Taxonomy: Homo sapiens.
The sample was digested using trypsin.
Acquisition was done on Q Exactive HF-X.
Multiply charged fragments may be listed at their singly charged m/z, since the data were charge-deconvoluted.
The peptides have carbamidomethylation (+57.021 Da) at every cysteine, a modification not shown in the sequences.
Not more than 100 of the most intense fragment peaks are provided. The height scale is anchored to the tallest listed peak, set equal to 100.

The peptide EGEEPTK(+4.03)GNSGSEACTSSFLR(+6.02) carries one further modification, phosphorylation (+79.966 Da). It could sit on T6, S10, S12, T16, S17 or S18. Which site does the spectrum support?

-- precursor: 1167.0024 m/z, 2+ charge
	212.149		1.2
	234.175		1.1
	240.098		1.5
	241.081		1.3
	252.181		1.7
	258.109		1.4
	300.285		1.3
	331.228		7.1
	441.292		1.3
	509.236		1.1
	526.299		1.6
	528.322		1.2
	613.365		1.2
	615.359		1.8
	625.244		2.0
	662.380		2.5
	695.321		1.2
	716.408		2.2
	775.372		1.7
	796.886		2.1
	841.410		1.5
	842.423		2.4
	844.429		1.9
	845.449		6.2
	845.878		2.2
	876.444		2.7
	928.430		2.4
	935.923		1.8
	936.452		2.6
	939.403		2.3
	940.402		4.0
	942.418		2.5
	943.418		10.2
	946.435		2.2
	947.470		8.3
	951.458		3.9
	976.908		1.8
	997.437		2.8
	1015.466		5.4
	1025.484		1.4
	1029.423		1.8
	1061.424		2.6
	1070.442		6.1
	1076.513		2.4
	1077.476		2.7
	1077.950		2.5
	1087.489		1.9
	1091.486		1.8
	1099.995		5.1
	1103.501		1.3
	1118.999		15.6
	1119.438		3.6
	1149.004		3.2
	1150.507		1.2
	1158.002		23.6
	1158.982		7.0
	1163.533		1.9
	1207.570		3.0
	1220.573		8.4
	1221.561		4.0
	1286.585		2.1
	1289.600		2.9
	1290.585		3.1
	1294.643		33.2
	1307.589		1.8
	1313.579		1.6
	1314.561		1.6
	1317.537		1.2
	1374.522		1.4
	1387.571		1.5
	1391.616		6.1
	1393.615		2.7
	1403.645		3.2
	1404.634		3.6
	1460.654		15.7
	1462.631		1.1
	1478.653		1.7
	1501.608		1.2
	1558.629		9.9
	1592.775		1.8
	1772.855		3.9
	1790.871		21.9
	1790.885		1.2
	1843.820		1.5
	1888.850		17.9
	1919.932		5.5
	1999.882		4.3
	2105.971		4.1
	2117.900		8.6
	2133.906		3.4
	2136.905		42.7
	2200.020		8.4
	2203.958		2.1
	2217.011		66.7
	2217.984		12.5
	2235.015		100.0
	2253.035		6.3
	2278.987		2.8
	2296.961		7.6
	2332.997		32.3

The answer is S10, corresponding to EGEEPTK(+4.03)GNS(+79.97)GSEACTSSFLR(+6.02). Compatible with y10 at 1163.533 and y11 at 1220.573: S10. Not compatible: S12. Putting the modification on S10 matches y15^2 at 845.878, b9 at 946.435 and y14 at 1558.629; putting it on T6 does not. S10 fits y7 at 876.444, y8 at 947.470 and y11 at 1220.573; the alternative, T16, fails to.

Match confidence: 98%
Peaks accounted for: int. PTK(+4.03) = 331.228 | y3 = 441.292 | y4 = 528.322 | y5 = 615.359 | b6-H2O = 625.244 | y6 = 716.408 | b7 = 775.372 | y15-H3PO4^2 = 796.886 | y15^2 = 845.878 | y7 = 876.444 | b9-H2O = 928.430 | y17-H2O^2 = 935.923 | b9 = 946.435 | y8 = 947.470 | b10-H3PO4 = 1015.466 | y9 = 1076.513 | precursor-H2O^2 = 1158.002 | y10 = 1163.533 | y11 = 1220.573 | y12-H3PO4 = 1289.600 | y12 = 1387.571 | y13-H3PO4 = 1403.645 | y14-H3PO4 = 1460.654 | y13 = 1501.608 | y14 = 1558.629 | y15-H3PO4 = 1592.775 | y17-H3PO4 = 1790.871 | y17 = 1888.850 | y18-H3PO4 = 1919.932 | y18-H2O = 1999.882 | y20-H3PO4 = 2105.971 | y20 = 2203.958 | precursor = 2332.997